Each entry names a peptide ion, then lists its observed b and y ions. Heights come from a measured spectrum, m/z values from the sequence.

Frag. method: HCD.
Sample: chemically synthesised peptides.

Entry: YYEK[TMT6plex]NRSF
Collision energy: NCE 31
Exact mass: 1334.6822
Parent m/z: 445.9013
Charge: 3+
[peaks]
166.09 = 40 "y1", 253.12 = 30 "y2", 327.13 = 30 "b2",
440.76 = 220 "y5^2+", 505.29 = 1000 "y6^2+", 523.26 = 90 "y4",
586.82 = 1000 "y7^2+"

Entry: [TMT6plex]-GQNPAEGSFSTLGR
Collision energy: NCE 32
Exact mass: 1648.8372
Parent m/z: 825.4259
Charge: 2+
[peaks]
175.12 = 270 "y1", 232.14 = 90 "y2", 287.19 = 220 "b1",
345.22 = 80 "y3", 412.72 = 230 "y8^2+", 415.25 = 440 "b2",
446.27 = 70 "y4", 477.24 = 30 "y9^2+", 529.29 = 1000 "b3",
533.30 = 70 "y5", 561.28 = 50 "y11^2+", 626.35 = 70 "b4",
680.37 = 80 "y6", 697.38 = 230 "b5", 767.40 = 110 "y7",
824.43 = 740 "y8", 883.45 = 120 "b7", 953.47 = 190 "y9",
970.48 = 160 "b8", 1024.51 = 100 "y10", 1117.55 = 130 "b9",
1121.56 = 950 "y11", 1204.58 = 110 "b10", 1235.60 = 310 "y12",
1305.63 = 100 "b11", 1363.66 = 80 "y13", 1418.71 = 50 "b12",
1475.73 = 210 "b13"

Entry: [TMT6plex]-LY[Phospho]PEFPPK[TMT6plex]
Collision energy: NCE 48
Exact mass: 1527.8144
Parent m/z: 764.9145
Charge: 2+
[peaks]
343.25 = 1000 "b1", 376.28 = 980 "y1", 473.33 = 730 "y2",
570.38 = 600 "y3", 586.28 = 450 "b2", 683.34 = 30 "b3",
717.45 = 60 "y4", 812.38 = 150 "b4", 943.55 = 30 "y6",
959.45 = 30 "b5"

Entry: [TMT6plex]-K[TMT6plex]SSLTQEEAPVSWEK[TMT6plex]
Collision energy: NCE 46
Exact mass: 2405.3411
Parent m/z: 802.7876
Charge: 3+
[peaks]
294.22 = 80 "b1^2+", 337.73 = 160 "b2^2+", 376.28 = 1000 "y1",
381.25 = 770 "b3^2+", 437.79 = 480 "b4^2+", 488.32 = 640 "b5^2+",
505.32 = 700 "y2", 552.34 = 720 "b6^2+", 587.43 = 330 "b1",
616.87 = 570 "b7^2+", 674.46 = 170 "b2", 681.39 = 210 "b8^2+",
691.40 = 290 "y3", 716.91 = 40 "b9^2+", 761.49 = 270 "b3",
778.43 = 580 "y4", 874.58 = 220 "b4", 877.50 = 130 "y5",
974.55 = 160 "y6", 975.62 = 210 "b5", 1045.59 = 40 "y7",
1103.68 = 100 "b6", 1232.73 = 90 "b7", 1361.77 = 30 "b8",
1432.80 = 10 "b9"

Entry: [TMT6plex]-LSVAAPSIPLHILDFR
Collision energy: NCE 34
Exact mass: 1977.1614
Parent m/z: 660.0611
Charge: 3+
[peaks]
175.12 = 60 "y1", 322.19 = 1000 "y2", 343.25 = 40 "b1",
400.72 = 350 "y6^2+", 430.29 = 30 "b2", 437.21 = 40 "y3",
457.27 = 20 "y7^2+", 505.79 = 560 "y8^2+", 529.35 = 100 "b3",
550.30 = 170 "y4", 562.33 = 50 "y9^2+", 600.39 = 360 "b4",
654.38 = 120 "y11^2+", 658.40 = 190 "b11^2+", 663.38 = 230 "y5",
671.43 = 880 "b5", 714.94 = 70 "b12^2+", 771.48 = 30 "b13^2+",
800.44 = 250 "y6", 829.00 = 320 "b14^2+", 855.51 = 500 "b7",
913.53 = 100 "y7", 968.60 = 350 "b8", 1010.58 = 880 "y8",
1123.66 = 20 "y9", 1178.73 = 70 "b10", 1210.69 = 30 "y10",
1307.75 = 40 "y11"

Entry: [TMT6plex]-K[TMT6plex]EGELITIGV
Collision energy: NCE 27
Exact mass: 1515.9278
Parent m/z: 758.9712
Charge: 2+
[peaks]
288.19 = 50 "y3", 389.24 = 50 "y4", 502.32 = 10 "y5",
508.31 = 110 "b5^2+", 564.86 = 440 "b6^2+", 587.43 = 10 "b1",
615.38 = 1000 "b7^2+", 671.92 = 1000 "b8^2+", 700.43 = 550 "b9^2+",
716.47 = 20 "b2", 902.53 = 20 "b4", 1015.62 = 30 "b5",
1128.70 = 90 "b6", 1229.75 = 40 "b7"

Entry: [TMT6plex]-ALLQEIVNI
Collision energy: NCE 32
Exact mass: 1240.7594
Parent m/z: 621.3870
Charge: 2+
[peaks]
132.10 = 30 "y1", 246.14 = 240 "y2", 301.21 = 20 "b1",
345.21 = 50 "y3", 414.29 = 90 "b2", 527.38 = 210 "b3",
655.43 = 230 "b4", 784.48 = 1000 "b5", 897.56 = 480 "b6",
996.63 = 210 "b7", 1110.67 = 30 "b8"

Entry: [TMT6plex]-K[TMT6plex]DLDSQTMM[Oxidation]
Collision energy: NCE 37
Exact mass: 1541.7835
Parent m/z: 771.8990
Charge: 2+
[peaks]
166.05 = 370 "y1", 297.09 = 160 "y2", 398.14 = 20 "y3",
465.79 = 1000 "b4^2+", 509.30 = 240 "b5^2+", 573.33 = 710 "b6^2+",
587.43 = 90 "b1", 623.86 = 460 "b7^2+", 689.38 = 120 "b8^2+",
702.46 = 220 "b2", 815.54 = 40 "b3", 930.57 = 360 "b4",
1017.60 = 130 "b5", 1145.66 = 170 "b6", 1246.70 = 60 "b7"

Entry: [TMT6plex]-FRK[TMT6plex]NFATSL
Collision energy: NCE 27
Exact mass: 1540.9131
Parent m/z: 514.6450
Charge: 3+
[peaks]
132.10 = 480 "y1", 219.13 = 1000 "y2", 267.17 = 60 "b2^2+",
320.18 = 180 "y3", 445.80 = 100 "b3^2+", 502.82 = 160 "b4^2+",
576.36 = 100 "b5^2+", 611.88 = 360 "b6^2+", 662.40 = 560 "b7^2+",
705.92 = 400 "b8^2+"

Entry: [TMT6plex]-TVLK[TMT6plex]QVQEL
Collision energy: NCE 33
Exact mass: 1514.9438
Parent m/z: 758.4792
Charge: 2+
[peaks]
132.10 = 30 "y1", 331.22 = 220 "b1", 389.20 = 40 "y3",
430.29 = 210 "b2", 450.82 = 180 "b4^2+", 514.85 = 430 "b5^2+",
543.37 = 150 "b3", 564.38 = 660 "b6^2+", 593.37 = 70 "y8^2+",
616.33 = 20 "y5", 628.41 = 860 "b7^2+", 692.93 = 1000 "b8^2+",
900.63 = 60 "b4", 973.59 = 110 "y6", 1028.69 = 60 "b5",
1086.67 = 120 "y7", 1127.76 = 80 "b6", 1185.74 = 90 "y8",
1255.81 = 10 "b7"

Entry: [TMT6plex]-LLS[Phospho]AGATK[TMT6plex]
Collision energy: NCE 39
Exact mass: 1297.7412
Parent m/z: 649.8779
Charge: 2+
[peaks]
343.25 = 1000 "b1", 376.28 = 400 "y1", 456.34 = 390 "b2",
477.32 = 270 "y2", 548.36 = 130 "y3", 605.38 = 350 "y4",
676.42 = 250 "y5", 751.40 = 10 "b5"

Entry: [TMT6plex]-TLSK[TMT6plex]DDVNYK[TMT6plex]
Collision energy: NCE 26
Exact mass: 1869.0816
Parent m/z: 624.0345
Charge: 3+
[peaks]
331.22 = 49 "b1", 376.28 = 49 "y1", 444.30 = 49 "b2",
444.80 = 33 "b4^2+", 502.31 = 394 "b5^2+", 539.34 = 49 "y2",
559.83 = 1000 "b6^2+", 609.36 = 229 "b7^2+", 653.38 = 82 "y3",
666.38 = 82 "b8^2+", 713.90 = 66 "y8^2+", 747.91 = 49 "b9^2+",
752.45 = 361 "y4", 770.44 = 98 "y9^2+", 867.48 = 131 "y5"

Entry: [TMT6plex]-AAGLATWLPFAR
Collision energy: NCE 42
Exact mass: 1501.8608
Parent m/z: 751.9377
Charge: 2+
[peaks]
175.12 = 1000 "y1", 246.16 = 150 "y2", 301.21 = 850 "b1",
372.24 = 410 "b2", 393.22 = 40 "y3", 429.27 = 610 "b3",
490.28 = 590 "y4", 542.35 = 490 "b4", 603.36 = 140 "y5",
613.39 = 540 "b5", 714.43 = 780 "b6", 789.44 = 90 "y6",
890.49 = 70 "y7", 900.51 = 180 "b7", 961.53 = 120 "y8",
1013.60 = 110 "b8", 1074.61 = 40 "y9", 1131.63 = 130 "y10",
1202.67 = 150 "y11", 1328.76 = 40 "b11"